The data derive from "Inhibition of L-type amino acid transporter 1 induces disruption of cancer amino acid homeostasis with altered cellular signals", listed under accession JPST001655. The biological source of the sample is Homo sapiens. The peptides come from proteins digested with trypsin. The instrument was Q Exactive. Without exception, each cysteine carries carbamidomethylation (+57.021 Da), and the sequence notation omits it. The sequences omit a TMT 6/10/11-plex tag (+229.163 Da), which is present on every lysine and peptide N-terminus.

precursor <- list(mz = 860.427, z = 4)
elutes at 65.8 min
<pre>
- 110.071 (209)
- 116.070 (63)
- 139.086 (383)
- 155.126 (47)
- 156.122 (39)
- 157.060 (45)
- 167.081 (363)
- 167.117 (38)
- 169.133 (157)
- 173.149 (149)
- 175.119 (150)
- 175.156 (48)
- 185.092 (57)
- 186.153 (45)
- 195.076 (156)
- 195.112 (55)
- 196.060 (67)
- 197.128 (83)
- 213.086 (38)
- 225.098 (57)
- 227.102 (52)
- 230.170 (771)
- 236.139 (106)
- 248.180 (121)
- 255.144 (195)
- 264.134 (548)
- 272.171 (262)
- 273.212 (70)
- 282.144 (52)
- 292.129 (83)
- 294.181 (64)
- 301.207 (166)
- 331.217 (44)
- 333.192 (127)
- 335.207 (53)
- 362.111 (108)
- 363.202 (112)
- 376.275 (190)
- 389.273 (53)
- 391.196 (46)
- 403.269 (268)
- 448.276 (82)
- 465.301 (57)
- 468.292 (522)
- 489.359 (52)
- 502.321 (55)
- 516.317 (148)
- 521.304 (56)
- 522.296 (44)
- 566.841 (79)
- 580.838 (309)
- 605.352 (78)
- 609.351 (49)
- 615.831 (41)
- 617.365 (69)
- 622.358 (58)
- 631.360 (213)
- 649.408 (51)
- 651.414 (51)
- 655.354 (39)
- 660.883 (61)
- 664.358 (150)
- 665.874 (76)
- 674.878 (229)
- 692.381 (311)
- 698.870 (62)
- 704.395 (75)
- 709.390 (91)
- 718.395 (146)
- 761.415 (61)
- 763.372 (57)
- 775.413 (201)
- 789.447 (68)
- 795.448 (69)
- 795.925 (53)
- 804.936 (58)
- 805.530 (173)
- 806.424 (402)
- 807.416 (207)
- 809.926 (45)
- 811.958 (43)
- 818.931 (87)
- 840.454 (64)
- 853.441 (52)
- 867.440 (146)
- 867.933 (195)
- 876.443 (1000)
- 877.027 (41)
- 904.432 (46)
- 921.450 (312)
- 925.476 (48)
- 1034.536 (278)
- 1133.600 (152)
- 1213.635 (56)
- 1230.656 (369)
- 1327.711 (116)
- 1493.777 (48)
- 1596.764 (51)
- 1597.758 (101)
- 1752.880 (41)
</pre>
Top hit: AFKPEETSSNSDPPS(+79.97)PPVLNNSHPVPR [likely] or AFKPEETSSNS(+79.97)DPPSPPVLNNSHPVPR [long shot]
Source protein: Zinc finger C3H1 domain-containing protein (ZFC3H1, O60293)
Residues: 641-667
Precursor neutral mass: 3437.679 Da
What each peak is (top candidate): 876.443 (b12++); 230.170 (tag ion); 468.292 (y4); 806.424 (y7); 692.381 (y6); 580.838 (b6++); 403.269 (b3++); 272.171 (y2); 674.878 (b8++); 631.360 (b7++); 110.071 (Imm-H); 775.413 (b10++); 255.144 (y2-NH3); 867.933 (b12-NH3++); 805.530 (b3); 301.207 (b1); 169.133 (PV-CO internal); 175.119 (y1); 516.317 (b5++); 718.395 (b9++); 867.440 (b12-H2O++); 362.111 (PPS(+79.97) internal); 709.390 (b9-H2O++); 818.931 (b11++); 197.128 (PV internal); 448.276 (b2); 605.352 (y5); 665.874 (b8-H2O++); 273.212 (a1); 294.181 (PPV internal); 622.358 (b7-H2O++); 185.092 (DP-CO internal); 225.098 (SH internal); 521.304 (PPVLN internal); 195.112 (PP internal); 227.102 (PE internal); 809.926 (b11-H2O++); 655.354 (y12-NH3++); 213.086 (DP internal); 167.117 (PP-CO internal)